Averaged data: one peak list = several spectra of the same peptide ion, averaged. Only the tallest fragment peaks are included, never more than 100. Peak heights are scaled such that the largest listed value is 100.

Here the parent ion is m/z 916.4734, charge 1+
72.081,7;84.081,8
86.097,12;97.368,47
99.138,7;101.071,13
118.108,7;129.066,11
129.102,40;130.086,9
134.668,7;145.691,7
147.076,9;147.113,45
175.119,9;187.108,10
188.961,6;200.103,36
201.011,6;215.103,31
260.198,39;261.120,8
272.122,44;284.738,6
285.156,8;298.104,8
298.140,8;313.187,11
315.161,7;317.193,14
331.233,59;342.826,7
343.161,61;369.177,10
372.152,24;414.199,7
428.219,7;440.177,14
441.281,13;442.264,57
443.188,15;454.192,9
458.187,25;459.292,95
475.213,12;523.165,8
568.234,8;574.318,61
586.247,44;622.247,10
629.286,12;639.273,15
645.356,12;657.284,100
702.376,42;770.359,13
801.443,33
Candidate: DVGADQALK [firm]
PTMs: none
Matched intensity: 79%
Source protein: Fatty acid oxidation complex subunit alpha (fadB, P21177)
Protein positions: 172-180
Taxon: Escherichia coli
Order not fixed by the main ion series: none
What each peak is:
immonium V	72.081
immonium K-NH3	84.081
immonium L/I	86.097
immonium Q	101.071
int. GA	129.066
y1-H2O	129.102
y1	147.113
a2	187.108
int. QA	200.103
b2	215.103
y2	260.198
b3	272.122
int. QAL	313.187
a4	315.161
y3	331.233
b4	343.161
int. GADQ	372.152
int. DQAL	428.219
b5-H2O	440.177
y4-H2O	441.281
y4-NH3	442.264
b5	458.187
y4	459.292
b6-H2O	568.234
y5	574.318
b6	586.247
a7	629.286
b7-H2O	639.273
y6	645.356
b7	657.284
y7	702.376
y8	801.443

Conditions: Organism(s): Escherichia coli. Dissociation method: HCD.